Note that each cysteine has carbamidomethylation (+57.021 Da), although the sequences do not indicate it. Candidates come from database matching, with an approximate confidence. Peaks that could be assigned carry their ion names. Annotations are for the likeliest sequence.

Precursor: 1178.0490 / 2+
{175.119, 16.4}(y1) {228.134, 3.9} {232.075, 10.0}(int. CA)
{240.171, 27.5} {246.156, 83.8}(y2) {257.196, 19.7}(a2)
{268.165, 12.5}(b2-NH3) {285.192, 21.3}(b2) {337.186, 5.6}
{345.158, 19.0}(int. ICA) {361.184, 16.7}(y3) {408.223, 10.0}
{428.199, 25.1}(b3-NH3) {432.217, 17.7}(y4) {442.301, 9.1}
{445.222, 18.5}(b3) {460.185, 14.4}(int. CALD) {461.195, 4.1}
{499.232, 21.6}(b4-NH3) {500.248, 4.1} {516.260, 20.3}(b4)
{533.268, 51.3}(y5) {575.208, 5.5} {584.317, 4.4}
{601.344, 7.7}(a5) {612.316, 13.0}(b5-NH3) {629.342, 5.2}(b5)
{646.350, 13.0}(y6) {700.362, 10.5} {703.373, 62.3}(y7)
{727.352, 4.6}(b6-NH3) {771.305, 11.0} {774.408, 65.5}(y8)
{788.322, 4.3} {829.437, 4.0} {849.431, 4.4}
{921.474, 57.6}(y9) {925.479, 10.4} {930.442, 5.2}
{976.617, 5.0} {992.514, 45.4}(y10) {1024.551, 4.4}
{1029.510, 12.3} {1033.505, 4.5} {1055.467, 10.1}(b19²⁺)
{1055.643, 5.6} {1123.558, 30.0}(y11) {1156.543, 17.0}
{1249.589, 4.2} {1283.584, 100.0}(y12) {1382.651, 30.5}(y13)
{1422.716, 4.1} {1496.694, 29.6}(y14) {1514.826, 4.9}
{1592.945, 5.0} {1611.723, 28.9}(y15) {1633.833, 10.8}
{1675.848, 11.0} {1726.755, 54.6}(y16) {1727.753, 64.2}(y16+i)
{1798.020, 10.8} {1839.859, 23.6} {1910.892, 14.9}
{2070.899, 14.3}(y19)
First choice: (carb)-KICALDDNVCMAFAGLTADAR, secure, 99%
PTMs: carbamylation on the N-terminus
Elemental formula: C97H159N29O33S3
Calculated monoisotopic mass: 2354.0817 Da
Precursor mass error: +0.7 ppm
Explained intensity: 79%
Order taken from the database: K1-I2

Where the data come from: The sample is from Homo sapiens. Conditions of this sample: strain: LoVo. Digestion of the proteins employed trypsin. The peptide ions were fragmented by HCD.